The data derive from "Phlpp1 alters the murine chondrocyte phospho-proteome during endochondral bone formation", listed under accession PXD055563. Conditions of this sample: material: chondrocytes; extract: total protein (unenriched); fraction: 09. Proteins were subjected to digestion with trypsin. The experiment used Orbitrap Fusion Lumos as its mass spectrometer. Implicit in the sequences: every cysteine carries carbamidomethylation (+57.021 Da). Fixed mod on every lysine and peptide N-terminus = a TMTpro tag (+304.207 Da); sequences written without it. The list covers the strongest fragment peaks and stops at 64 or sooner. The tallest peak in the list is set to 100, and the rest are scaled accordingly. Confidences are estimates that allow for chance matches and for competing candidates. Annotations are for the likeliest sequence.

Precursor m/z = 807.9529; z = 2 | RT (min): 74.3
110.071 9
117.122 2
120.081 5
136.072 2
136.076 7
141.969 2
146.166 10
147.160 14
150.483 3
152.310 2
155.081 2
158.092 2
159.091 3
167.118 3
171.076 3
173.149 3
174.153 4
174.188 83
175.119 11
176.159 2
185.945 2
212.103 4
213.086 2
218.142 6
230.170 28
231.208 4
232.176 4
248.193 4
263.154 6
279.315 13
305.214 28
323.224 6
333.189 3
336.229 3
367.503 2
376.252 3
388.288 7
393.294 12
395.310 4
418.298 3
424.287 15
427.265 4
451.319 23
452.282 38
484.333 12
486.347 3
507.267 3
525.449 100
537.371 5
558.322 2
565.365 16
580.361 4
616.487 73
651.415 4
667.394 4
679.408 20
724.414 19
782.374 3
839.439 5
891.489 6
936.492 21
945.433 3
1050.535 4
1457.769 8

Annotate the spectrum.
451.319 = y1, 580.361 = y2, 667.394 = y3, 724.414 = y4, 839.439 = y5, 936.492 = y6, 1050.535 = y7, 452.282 = b1, 565.365 = b2, 679.408 = b3, 891.489 = b5, 424.287 = a1, 537.371 = a2, 651.415 = a3, 120.081 = imm F, 305.214 = whole tag

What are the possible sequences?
{"FLNPDGSEK": "near certain"}

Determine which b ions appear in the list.
b1, b2, b3 and b5.

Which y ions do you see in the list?
y1, y2, y3, y4, y5, y6 and y7.

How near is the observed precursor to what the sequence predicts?
The error is +0.1 ppm, given a calculated m/z of 807.9528.

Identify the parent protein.
Prostacyclin synthase (Ptgis, O35074), residues 410 to 418.